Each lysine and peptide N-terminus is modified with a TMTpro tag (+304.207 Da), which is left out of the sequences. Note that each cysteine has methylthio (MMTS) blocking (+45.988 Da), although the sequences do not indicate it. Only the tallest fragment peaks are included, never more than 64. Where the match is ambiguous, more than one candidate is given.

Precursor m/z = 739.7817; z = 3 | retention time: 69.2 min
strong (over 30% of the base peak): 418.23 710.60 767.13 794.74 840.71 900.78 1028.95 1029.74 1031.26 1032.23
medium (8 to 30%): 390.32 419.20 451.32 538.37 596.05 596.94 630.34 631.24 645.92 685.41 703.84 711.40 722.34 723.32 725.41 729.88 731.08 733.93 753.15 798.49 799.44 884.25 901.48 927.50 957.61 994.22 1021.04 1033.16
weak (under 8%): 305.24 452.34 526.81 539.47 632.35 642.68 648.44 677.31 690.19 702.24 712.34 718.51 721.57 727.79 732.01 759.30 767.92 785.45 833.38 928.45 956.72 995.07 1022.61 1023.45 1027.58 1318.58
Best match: LPDEKVELFSK
How sure: secure
PTMs: only the fixed ones | Molecular formula: C84[13C]21H172N16[15N]6O28 | Monoisotopic mass: 2216.3238 Da | Mass error: -0.2 ppm | Matched intensity: 46% | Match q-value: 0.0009 | Source protein: Pericentriolar material 1 protein (PCM1, Q15154) | Protein positions: 389-399 | Order not shown by the fragments: P2-D3, K5-V6
Identified fragments:
- 451.32: y1
- 538.37: y2
- 685.41: y3
- 798.49: y4
- 927.50: y5
- 729.88: y7(2+)
- 794.74: y8(2+)
- 900.78: y10(2+)
- 418.23: b1
- 630.34: b3
- 759.30: b4
- 645.92: b6(2+)
- 710.60: b7(2+)
- 767.13: b8(2+)
- 840.71: b9(2+)
- 884.25: b10(2+)
- 785.45: y8-H2O(2+)
- 390.32: a1
- 733.93: parent-H2O(3+)
- 419.20: b1 isotope
- 452.34: y1 isotope
- 539.47: y2 isotope
- 631.24: b3 isotope
- 928.45: y5 isotope

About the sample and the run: Taxon: Homo sapiens. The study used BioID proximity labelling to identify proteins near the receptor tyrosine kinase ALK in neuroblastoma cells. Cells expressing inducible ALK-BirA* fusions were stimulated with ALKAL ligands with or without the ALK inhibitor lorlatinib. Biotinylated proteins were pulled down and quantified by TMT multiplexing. Experimental condition: strain: neuroblastoma cell line expressing inducible ALK-BirA*; material: cells; extract: streptavidin pull-down of biotinylated proteins. Enzyme: trypsin. Setup: Orbitrap Fusion Lumos, CID. Low-resolution MS/MS; allow 0.5 m/z on fragment masses.